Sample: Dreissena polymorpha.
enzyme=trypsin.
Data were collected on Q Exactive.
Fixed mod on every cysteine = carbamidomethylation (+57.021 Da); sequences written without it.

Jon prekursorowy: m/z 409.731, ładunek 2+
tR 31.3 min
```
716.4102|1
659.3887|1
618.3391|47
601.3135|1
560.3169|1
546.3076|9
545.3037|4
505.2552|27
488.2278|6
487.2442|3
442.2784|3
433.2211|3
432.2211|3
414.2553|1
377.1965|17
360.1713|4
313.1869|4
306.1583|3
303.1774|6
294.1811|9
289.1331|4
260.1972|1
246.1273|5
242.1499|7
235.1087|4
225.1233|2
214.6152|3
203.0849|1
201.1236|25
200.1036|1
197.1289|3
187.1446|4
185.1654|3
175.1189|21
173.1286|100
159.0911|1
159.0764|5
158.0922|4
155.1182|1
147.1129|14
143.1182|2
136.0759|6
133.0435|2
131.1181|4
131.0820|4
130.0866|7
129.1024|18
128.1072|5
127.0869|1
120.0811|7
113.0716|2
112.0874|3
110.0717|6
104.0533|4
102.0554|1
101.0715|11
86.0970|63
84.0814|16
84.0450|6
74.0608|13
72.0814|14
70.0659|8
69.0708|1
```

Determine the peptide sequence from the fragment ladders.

The neutral mass is 817.447 Da for the 2+ precursor at m/z 409.731.

y series, C-terminal end first, starting from the mass of water plus a proton (19.018):
y1 175.1189: +156.1011 = R
y2 306.1583: +131.0394 = M
y3 377.1965: +71.0382 = A
y4 505.2552: +128.0587 = Q
y5 618.3391: +113.0839 = L/I
Going from the last y ion to the whole peptide (MH+): 200.12 = possibly L/I + S, or T + V (order not shown)

Sequence with mass gaps: [200.12 Da]LQAMR. Mass does not tell L from I, so L stands for either.

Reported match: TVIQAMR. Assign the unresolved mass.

200.12: TV, 200.116 by calculation
Whole peptide: calculated 817.448 Da, measured 817.447.

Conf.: 95%
Annotated peaks:
  173.1286 a2
  86.0970 immonium L/I
  618.3391 y5
  505.2552 y4
  201.1236 b2
  175.1189 y1
  377.1965 y3
  72.0814 immonium V
  74.0608 a1
  101.0715 immonium Q
  242.1499 internal IQ
  84.0450 immonium Q-NH3
  488.2278 y4-NH3
  104.0533 immonium M
  158.0922 y1-NH3
  313.1869 internal IQA
  360.1713 y3-NH3
  289.1331 y2-NH3
  487.2442 y4-H2O
  306.1583 y2
  112.0874 immonium R-NH3
  203.0849 internal AM
  601.3135 y5-NH3
  200.1036 internal QA